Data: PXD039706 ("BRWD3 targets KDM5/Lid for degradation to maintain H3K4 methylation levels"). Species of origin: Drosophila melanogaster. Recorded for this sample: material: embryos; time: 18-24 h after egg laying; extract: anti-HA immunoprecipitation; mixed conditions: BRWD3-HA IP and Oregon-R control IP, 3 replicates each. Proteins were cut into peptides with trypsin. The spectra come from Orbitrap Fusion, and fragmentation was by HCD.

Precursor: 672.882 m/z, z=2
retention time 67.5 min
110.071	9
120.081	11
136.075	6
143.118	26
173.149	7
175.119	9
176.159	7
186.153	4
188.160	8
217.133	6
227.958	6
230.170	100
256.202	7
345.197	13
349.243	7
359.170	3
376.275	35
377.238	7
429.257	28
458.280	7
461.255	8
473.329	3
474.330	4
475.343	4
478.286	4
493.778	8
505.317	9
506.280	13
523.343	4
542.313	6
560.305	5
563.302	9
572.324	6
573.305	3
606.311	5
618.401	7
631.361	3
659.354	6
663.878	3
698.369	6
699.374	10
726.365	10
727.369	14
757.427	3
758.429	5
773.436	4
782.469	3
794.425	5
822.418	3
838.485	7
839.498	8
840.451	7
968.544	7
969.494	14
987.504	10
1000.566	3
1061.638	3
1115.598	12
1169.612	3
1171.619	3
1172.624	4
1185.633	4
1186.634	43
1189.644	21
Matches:
- (tmt)-DLNSYFK(tmt) (confident, 99%)
Molecular formula: C57[13C]8H99N11[15N]2O17
Share of listed intensity explained: 35%
Bonds covered: 6 of 6
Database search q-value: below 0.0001
Source protein: Cullin homolog 1 (Cul1, Q24311)
Protein's organism: Drosophila melanogaster
Peaks accounted for: 120.081 F immonium, 136.075 Y immonium, 230.170 whole tag, 345.197 b(1), 376.275 y(1), 458.280 b(2), 523.343 y(2), 572.324 b(3), 631.361 a(4), 659.354 b(4), 663.878 prec-H2O^2+, 773.436 y(4), 794.425 a(5), 822.418 b(5), 969.494 b(6), 1000.566 y(6)